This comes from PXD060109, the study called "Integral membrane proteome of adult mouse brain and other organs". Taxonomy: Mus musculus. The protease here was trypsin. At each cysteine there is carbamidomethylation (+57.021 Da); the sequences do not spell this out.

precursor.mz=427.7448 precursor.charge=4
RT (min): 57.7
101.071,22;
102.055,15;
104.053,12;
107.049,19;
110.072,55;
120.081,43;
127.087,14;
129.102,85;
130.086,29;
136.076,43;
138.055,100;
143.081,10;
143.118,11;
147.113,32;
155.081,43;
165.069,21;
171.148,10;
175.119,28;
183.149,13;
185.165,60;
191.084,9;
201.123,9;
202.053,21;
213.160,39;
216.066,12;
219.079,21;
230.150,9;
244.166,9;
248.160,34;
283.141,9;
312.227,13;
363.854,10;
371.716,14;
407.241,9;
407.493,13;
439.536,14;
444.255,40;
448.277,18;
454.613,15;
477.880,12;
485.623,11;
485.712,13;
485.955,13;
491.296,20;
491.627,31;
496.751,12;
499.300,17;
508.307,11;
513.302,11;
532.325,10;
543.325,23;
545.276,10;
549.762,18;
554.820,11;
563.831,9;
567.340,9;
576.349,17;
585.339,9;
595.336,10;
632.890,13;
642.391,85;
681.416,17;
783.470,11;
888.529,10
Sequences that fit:
* AM(+15.99)QPILRPSIHTVTK (almost certain)
Modified residues: oxidation on M2; Monoisotopic mass: 1706.9502 Da; Mass error: -0.0 ppm; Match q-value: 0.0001; Organism: Mus musculus; Precursor neutral mass: 1706.950 Da
Annotation: 129.102 y1-H2O, 110.072 immonium H, 155.081 b2-CH4SO, 248.160 y2, 147.113 y1, 130.086 y1-NH3, 101.071 immonium Q, 219.079 b2, 448.277 y4, 681.416 y12++, 576.349 y10++, 454.613 y12+++, 632.890 y11++, 104.053 immonium M, 283.141 b3-CH4SO, 230.150 y2-H2O, 191.084 a2, 585.339 y5, 567.340 y10-H2O++
Further peaks fit a co-eluting peptide: VIVVPTAR, 2+, precursor 427.78. Ions: 175.119 y1, 213.160 b2, 312.227 b3, 444.255 y4, 543.325 y5, 642.391 y6